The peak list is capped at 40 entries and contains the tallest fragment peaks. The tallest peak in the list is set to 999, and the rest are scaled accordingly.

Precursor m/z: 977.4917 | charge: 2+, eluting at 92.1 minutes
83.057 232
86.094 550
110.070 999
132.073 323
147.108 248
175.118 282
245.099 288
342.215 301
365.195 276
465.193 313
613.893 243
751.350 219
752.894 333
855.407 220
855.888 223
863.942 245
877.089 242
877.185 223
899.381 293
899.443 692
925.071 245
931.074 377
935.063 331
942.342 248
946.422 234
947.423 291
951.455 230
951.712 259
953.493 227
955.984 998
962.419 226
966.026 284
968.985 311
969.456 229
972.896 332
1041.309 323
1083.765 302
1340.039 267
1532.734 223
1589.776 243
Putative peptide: no confident match
Neutral mass: 1952.969 Da

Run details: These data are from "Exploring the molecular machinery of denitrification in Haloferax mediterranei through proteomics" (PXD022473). The sample under study is from Haloferax mediterranei ATCC 33500. Sample details: strain: R-4 (ATCC 33500); material: membrane fraction (detergent micelles); genotype: wild type; treatment: anaerobic with 50 mM nitrate (denitrifying); time: 6 days anaerobic incubation; medium: 20% salt water with 0.5% yeast extract; extract: Triton X-100 solubilised membrane proteins; method: reversed-phase peptide LC, positive ESI QTOF, Auto MS/MS. Cleavage enzyme: trypsin. Fragmented using CID.